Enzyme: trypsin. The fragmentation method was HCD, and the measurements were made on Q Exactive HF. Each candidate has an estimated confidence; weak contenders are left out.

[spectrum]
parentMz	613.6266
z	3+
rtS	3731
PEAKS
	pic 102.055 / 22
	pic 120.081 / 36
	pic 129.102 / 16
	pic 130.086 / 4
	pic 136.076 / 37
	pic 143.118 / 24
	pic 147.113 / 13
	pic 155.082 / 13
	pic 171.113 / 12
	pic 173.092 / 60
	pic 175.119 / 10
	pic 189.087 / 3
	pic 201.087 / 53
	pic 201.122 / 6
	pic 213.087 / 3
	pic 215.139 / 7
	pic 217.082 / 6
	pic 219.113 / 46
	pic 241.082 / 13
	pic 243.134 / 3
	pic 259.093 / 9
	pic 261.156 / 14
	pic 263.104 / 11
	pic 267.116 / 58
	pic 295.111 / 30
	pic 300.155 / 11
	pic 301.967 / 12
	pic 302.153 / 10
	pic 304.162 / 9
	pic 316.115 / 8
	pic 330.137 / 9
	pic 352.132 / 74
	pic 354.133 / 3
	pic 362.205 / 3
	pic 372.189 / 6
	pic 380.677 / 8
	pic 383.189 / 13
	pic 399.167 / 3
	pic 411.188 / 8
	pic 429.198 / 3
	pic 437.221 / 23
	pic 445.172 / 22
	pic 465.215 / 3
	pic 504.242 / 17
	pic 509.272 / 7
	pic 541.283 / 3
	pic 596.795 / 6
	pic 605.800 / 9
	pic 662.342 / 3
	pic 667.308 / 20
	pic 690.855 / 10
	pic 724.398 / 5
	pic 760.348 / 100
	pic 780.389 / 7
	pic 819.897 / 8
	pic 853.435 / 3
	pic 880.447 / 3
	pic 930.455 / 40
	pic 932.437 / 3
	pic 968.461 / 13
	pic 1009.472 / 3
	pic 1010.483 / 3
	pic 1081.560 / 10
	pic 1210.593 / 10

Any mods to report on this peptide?
Modifications to report: none.

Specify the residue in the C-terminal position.
K, lysine.

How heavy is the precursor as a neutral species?
In daltons, 1837.858, from (m/z − 1.00728) × 3.

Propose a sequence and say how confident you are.
AEEEGIEIDESKFTNK
Est. probability: 0.99
Competing matches: n/a

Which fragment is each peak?
102.055 = imm(E), 120.081 = imm(F), 129.102 = y1-H2O, 130.086 = y1-NH3, 147.113 = y1, 173.092 = a2, 201.087 = b2, 261.156 = y2, 300.155 = internal EGI, 316.115 = internal EEG, 362.205 = y3, 429.198 = internal EEGI, 509.272 = y4, 541.283 = y9++, 596.795 = y10-H2O++, 605.800 = y10++, 662.342 = y11++, 690.855 = y12++, 724.398 = y6, 819.897 = y14++, 853.435 = y7, 968.461 = y8, 1081.560 = y9, 1210.593 = y10
Apparently also in the isolation window: YMGLPTEEER [z=2] - 175.119 = y1, 295.111 = b2, 304.162 = y2, 352.132 = b3, 465.215 = b4, 760.348 = y6, 930.455 = y8